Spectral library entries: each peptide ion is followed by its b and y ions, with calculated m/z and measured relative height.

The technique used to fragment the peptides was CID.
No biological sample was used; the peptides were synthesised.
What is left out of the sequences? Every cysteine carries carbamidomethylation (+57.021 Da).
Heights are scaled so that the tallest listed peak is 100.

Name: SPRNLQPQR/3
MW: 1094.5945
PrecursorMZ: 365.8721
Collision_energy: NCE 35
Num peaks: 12
200.619 13 y3^2+
284.664 6 b5^2+
303.178 2 y2
321.190 1 y5^2+
341.193 5 b3
348.693 90 b6^2+
400.230 100 y3
455.236 2 b4
456.262 1 y7^2+
528.289 2 y4
568.320 3 b5
696.379 4 b6

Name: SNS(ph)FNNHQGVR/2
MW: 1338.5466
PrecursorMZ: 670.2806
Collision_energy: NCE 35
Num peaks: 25
202.082 4 b2
274.187 4 y2
331.209 33 y3
355.688 2 y6^2+
369.081 4 b3
412.710 4 y7^2+
441.151 6 b7^2+
459.267 49 y4
486.244 100 y8^2+
516.149 3 b4
533.691 2 b9^2+
569.743 48 y9^2+
583.225 19 b10^2+
596.326 37 y5
626.765 3 y10^2+
630.192 44 b5
710.369 24 y6
744.235 4 b6
824.412 36 y7
881.294 14 b7
971.481 77 y8
1009.352 10 b8
1066.374 2 b9
1138.479 1 y9
1165.442 14 b10

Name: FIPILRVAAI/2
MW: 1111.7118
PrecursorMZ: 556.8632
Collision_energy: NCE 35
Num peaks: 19
203.139 3 y2
261.160 29 b2
370.745 3 b6^2+
373.245 1 y4
426.787 100 y8^2+
455.797 9 b8^2+
471.297 7 b4
483.329 40 y9^2+
491.316 39 b9^2+
529.346 16 y5
584.381 3 b5
642.430 3 y6
740.482 21 b6
755.514 2 y7
839.550 1 b7
852.567 35 y8
910.587 11 b8
965.651 4 y9
981.624 3 b9

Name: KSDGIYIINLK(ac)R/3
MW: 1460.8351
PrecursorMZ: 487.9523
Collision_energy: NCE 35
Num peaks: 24
175.119 5 y1
229.658 3 y3^2+
286.679 14 y4^2+
332.669 3 b6^2+
343.221 31 y5^2+
345.224 28 y2
389.211 29 b7^2+
399.763 9 y6^2+
445.753 77 b8^2+
458.309 23 y3
481.295 5 y7^2+
501.267 14 b5
502.774 12 b9^2+
559.316 24 b10^2+
572.352 100 y4
623.861 7 y10^2+
644.369 15 b11^2+
664.330 35 b6
667.377 2 y11^2+
685.436 26 y5
777.414 71 b7
798.520 3 y6
890.498 8 b8
1004.541 3 b9

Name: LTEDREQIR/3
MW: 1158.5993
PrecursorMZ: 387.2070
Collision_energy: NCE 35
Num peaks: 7
175.119 2 y1
215.139 9 b2
351.206 3 y5^2+
408.720 8 y6^2+
416.262 4 y3
473.241 100 y7^2+
523.765 37 y8^2+

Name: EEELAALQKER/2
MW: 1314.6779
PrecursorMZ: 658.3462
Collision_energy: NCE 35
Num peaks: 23
259.092 6 b2
304.162 12 y2
337.203 2 y5^2+
372.722 5 y6^2+
388.135 16 b3
408.240 10 y7^2+
432.257 24 y3
464.782 39 y8^2+
501.219 5 b4
529.304 51 y9^2+
560.315 42 y4
571.290 5 b10^2+
572.256 7 b5
593.825 19 y10^2+
643.293 19 b6
673.399 58 y5
744.436 100 y6
756.377 11 b7
815.473 84 y7
884.436 2 b8
928.557 22 y8
1057.600 9 y9
1141.573 6 b10

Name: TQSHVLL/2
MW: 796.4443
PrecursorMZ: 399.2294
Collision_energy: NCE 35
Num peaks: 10
132.102 29 y1
230.114 33 b2
245.186 29 y2
277.140 8 b5^2+
333.682 67 b6^2+
348.706 8 y6^2+
454.204 8 b4
553.273 50 b5
568.345 83 y5
666.357 100 b6

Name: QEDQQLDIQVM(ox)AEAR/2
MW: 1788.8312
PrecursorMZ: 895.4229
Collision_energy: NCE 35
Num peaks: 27
373.135 5 b3
375.199 6 y3
446.236 14 y4
467.245 2 y8^2+
501.194 6 b4
593.271 42 y5
629.253 5 b5
692.340 39 y6
709.359 3 y12^2+
742.337 11 b6
766.872 6 y13^2+
820.398 100 y7
831.394 27 y14^2+
857.364 14 b7
933.482 42 y8
970.448 22 b8
1048.509 81 y9
1098.506 11 b9
1161.593 39 y10
1197.575 17 b10
1289.652 16 y11
1344.610 6 b11
1415.647 3 b12
1417.710 5 y12
1532.737 8 y13
1544.690 6 b13
1615.727 3 b14